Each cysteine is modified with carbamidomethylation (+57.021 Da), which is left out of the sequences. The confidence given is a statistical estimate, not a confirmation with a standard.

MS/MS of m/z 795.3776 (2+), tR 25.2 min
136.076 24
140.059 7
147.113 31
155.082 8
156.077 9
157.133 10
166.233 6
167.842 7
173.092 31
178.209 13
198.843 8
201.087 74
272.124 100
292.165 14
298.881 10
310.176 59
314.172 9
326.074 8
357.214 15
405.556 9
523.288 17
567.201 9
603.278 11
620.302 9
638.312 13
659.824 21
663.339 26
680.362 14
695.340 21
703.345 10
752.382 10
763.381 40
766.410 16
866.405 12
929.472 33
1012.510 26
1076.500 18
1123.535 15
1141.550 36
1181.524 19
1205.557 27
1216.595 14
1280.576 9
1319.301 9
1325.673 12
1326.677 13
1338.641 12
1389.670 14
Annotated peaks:
imm Y 136.08
y1 147.11
a2 173.09
b2 201.09
b3 272.12
y2-18 292.17
y2 310.18
internal EAL 314.17
y4 523.29
y9^2 603.28
y5-18 620.30
y5 638.31
y10^2 659.82
y11-64^2 663.34
y11^2 695.34
precursor-64^2 763.38
y6 766.41
y7 929.47
y8-64 1012.51
y8 1076.50
y9-64 1141.55
b10 1181.52
y9 1205.56
b11 1280.58
y11-64 1325.67
y11-64 M+1 1326.68
y11 1389.67
Proposed peptides:
1) AEALEM(ox)YKDNVYK (0.99)
Molecular formula: C70H108N16O24S
Monoisotopic mass: 1588.7443 Da
Error: -2.3 ppm
Explained intensity: 77%
Cleavages seen: 11 of 12
Protein's organism: Flavobacterium johnsoniae
Measured neutral mass: 1588.741 Da
Stretches of unproven order: A1-E2

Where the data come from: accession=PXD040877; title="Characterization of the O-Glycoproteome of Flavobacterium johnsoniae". The sample material stems from Flavobacterium johnsoniae UW101. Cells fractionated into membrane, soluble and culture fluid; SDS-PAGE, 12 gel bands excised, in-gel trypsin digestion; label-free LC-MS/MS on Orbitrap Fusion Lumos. The proteins were cleaved with trypsin. MS used: Orbitrap Fusion Lumos.